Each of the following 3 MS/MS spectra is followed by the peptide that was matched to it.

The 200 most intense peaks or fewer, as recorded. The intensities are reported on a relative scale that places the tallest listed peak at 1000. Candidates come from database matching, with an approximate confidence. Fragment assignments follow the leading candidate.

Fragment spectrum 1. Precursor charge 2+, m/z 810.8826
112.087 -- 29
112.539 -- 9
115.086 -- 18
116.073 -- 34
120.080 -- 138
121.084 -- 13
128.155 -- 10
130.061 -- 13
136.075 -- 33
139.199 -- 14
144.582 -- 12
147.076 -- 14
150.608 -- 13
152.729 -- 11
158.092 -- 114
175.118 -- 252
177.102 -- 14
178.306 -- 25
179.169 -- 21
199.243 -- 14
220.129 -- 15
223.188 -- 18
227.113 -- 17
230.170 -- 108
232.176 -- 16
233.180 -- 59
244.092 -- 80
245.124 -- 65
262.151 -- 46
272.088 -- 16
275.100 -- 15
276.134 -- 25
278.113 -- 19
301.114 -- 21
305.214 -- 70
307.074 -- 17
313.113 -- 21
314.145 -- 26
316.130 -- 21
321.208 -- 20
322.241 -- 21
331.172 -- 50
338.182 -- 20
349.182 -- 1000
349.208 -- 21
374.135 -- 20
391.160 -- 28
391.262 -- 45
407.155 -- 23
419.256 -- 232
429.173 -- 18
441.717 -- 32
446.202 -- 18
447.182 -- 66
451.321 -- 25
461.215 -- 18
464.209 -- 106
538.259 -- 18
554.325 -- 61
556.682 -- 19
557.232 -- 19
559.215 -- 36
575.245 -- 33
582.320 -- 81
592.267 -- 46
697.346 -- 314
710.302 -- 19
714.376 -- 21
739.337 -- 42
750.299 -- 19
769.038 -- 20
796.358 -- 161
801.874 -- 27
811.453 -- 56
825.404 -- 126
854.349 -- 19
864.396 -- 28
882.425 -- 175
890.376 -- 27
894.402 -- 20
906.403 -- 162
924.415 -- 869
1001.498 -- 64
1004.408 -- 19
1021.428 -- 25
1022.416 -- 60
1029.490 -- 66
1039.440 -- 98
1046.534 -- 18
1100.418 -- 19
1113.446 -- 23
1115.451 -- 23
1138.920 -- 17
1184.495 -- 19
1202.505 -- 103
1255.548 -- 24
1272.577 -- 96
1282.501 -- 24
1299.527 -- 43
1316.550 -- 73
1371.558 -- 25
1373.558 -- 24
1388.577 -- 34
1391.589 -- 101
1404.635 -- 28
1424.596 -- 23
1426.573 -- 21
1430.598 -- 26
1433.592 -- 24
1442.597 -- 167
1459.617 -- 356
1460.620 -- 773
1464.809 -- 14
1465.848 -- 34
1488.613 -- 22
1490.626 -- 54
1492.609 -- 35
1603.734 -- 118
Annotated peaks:
349.182 y3
924.415 y8
697.346 b3
175.118 y1
419.256 b1
882.425 b5
906.403 y8-H2O
796.358 y7
120.080 immonium F
825.404 b4
158.092 y1-NH3
464.209 y4
1202.505 y10
1039.440 y9
1272.577 b8
582.320 b2
244.092 internal-DQ
305.214 cleaved tag
1029.490 b6
447.182 y4-NH3
245.124 y2-NH3
1001.498 a6
554.325 a2
1022.416 y9-NH3
331.172 y3-H2O
592.267 y5
262.151 y2
391.262 a1
739.337 y6
136.075 immonium Y
575.245 y5-NH3
112.087 immonium R-NH3
391.160 internal-FQD
801.874 precursor-H2O 2+
1021.428 y9-H2O
276.134 internal-FQ
1255.548 b8-NH3
407.155 internal-YDQ
301.114 internal-DQG
1184.495 y10-H2O
461.215 internal-QGFQ
446.202 y4-H2O
121.084 immonium F isotope
Top candidate: [+304.2071]-NYDQGFQDSSR
ID confidence: secure
Not ruled out: nothing close
Backbone bonds with an ion: 10 of 10
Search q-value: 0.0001
Protein match: Xaa-Pro aminopeptidase 2 (Xpnpep2, B1AVD1)
Species: Mus musculus

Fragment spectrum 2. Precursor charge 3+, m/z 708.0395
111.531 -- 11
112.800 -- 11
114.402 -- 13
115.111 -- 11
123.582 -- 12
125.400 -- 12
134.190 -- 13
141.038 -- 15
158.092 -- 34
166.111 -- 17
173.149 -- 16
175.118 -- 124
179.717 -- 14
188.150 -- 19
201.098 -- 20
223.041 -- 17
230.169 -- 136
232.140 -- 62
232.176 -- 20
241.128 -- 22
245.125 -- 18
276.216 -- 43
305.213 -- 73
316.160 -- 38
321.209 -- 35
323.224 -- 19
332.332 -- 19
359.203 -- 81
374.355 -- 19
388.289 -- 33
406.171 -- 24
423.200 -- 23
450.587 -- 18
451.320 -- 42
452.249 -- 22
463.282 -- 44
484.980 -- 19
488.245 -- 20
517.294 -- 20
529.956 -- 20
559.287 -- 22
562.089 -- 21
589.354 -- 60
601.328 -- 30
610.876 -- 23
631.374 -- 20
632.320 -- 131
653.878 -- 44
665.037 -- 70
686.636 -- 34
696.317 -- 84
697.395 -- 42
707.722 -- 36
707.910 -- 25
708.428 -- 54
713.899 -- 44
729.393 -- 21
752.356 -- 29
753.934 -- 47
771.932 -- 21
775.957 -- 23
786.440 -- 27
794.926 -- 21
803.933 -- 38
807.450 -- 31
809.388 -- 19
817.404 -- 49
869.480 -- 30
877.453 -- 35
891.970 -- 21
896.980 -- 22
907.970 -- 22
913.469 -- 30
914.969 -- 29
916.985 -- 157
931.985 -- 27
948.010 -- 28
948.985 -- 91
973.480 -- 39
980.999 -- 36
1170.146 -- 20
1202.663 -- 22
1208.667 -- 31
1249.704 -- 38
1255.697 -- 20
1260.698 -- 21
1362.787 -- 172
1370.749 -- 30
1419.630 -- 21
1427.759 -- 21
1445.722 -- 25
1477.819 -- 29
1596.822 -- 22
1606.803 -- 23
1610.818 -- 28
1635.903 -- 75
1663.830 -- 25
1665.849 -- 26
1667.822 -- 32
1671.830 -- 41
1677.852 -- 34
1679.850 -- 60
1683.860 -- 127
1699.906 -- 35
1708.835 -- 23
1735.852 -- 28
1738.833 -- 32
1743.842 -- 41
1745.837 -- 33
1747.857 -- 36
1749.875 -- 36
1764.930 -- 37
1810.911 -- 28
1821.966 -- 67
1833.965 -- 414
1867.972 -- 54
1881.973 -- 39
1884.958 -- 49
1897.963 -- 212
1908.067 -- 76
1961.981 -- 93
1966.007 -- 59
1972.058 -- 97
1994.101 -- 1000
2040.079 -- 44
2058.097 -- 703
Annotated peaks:
1362.787 y9-CH4SO
632.320 b3-CH4SO
175.118 y1
696.317 b3
359.203 y3-CH4SO
1635.903 b9-CH4SO
305.213 cleaved tag
817.404 y7-CH4SO
713.899 y9 2+
1249.704 y8-CH4SO
1699.906 b9
158.092 y1-NH3
1370.749 b6
601.328 y5-CH4SO
1477.819 y10-CH4SO
752.356 y6
406.171 y3-NH3
423.200 y3
452.249 b1
729.393 b7 2+
891.970 b10-H2O 2+
488.245 y4-CH4SO
517.294 b2-CH4SO
809.388 b4
Top candidate: [+304.2071]-M[+15.9949]EDIK[+304.2071]ESIETM[+15.9949]R
ID confidence: probable
Not ruled out: nothing close
Backbone bonds with an ion: 7 of 11
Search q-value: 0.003
Protein match: Transmembrane emp24 domain-containing protein 1 (Tmed1, Q3V009)
Species: Mus musculus

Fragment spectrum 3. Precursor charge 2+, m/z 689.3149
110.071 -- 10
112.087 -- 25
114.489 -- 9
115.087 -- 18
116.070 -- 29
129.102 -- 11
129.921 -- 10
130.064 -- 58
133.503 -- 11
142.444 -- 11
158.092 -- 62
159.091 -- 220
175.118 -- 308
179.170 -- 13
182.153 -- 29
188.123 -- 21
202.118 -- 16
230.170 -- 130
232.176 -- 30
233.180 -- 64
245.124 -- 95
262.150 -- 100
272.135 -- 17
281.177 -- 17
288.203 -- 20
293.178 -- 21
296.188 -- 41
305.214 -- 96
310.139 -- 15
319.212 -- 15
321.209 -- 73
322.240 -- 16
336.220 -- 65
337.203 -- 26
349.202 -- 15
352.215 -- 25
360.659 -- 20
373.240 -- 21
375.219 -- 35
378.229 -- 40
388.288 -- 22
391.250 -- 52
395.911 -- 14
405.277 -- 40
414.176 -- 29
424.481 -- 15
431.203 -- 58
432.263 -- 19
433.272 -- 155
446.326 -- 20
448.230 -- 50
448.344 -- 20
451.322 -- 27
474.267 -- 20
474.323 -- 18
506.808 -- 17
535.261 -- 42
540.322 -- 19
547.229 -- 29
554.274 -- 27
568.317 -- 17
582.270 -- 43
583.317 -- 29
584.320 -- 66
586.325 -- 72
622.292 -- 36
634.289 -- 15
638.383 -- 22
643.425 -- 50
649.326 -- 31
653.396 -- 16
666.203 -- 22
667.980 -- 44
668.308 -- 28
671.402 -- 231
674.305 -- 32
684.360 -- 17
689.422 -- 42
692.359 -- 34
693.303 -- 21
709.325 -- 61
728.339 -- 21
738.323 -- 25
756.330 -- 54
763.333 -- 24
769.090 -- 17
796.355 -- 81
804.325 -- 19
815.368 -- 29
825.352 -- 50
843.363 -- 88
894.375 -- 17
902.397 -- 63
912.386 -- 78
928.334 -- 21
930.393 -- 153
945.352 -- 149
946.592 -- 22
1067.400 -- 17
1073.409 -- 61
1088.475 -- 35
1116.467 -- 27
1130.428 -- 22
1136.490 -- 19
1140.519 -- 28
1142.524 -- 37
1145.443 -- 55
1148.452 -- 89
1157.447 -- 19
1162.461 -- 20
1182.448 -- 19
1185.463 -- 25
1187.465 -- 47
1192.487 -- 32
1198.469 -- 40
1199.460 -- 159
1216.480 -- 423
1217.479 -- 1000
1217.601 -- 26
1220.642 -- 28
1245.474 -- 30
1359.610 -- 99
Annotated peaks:
175.118 y1
159.091 immonium W
433.272 b1
930.393 b6
945.352 y8
262.150 y2
305.214 cleaved tag
245.124 y2-NH3
843.363 b5
796.355 y7
912.386 b6-H2O
902.397 a6
158.092 y1-NH3
709.325 y6
431.203 y3-NH3
756.330 b4
825.352 b5-H2O
448.230 y3
582.270 b2
535.261 y4
405.277 a1
622.292 y5
1088.475 a7
815.368 a5
1116.467 b7
554.274 a2
738.323 b4-H2O
112.087 immonium R-NH3
728.339 a4
928.334 y8-NH3
Top candidate: [+304.2071]-QC[+45.9877]SSSSWSR
ID confidence: probable
Not ruled out: nothing close
Protein match: Basement membrane-specific heparan sulfate proteoglycan core protein (Hspg2, Q05793)
Species: Mus musculus

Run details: The sample is from Mus musculus. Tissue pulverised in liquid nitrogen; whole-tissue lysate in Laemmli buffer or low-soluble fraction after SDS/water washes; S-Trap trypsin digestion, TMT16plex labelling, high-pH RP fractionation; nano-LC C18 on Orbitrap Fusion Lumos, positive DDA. Digestion protease: trypsin. The instrument used was Orbitrap Fusion Lumos.